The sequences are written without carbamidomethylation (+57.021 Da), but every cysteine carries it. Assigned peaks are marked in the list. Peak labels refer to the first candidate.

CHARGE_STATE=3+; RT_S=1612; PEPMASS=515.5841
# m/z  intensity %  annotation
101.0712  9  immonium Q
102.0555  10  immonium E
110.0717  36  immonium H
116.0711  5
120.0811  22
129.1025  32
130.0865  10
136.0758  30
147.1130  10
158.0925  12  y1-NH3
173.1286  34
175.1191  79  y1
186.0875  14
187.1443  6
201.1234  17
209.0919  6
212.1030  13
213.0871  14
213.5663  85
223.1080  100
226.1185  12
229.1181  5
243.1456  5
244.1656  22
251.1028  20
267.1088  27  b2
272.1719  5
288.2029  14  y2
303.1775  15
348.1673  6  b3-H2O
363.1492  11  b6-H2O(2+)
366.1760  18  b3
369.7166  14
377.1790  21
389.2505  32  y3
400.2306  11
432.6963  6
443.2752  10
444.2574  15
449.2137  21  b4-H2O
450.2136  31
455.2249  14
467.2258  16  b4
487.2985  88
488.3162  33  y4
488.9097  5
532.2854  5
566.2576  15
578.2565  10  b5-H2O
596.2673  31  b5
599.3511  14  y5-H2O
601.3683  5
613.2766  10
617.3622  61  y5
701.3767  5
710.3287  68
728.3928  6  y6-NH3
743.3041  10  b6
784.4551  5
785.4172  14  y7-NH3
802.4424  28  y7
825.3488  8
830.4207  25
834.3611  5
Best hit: HEVTEM(+15.99)GQEVTLR (secure, 99%)
Modifications: oxidation on M6
Share of listed intensity explained: 37%
Cleavages seen: 10 of 12
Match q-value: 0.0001
Precursor neutral mass: 1543.730 Da
Order not shown by the fragments: H1-E2, G7-Q8

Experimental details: Sample conditions: material: SDS-PAGE gel band of immunoprecipitate; treatment: immunoprecipitation with monoclonal antibody; extract: antibody pull-down, in-gel digest. Digestion was done with trypsin. Fragmentation was done with HCD.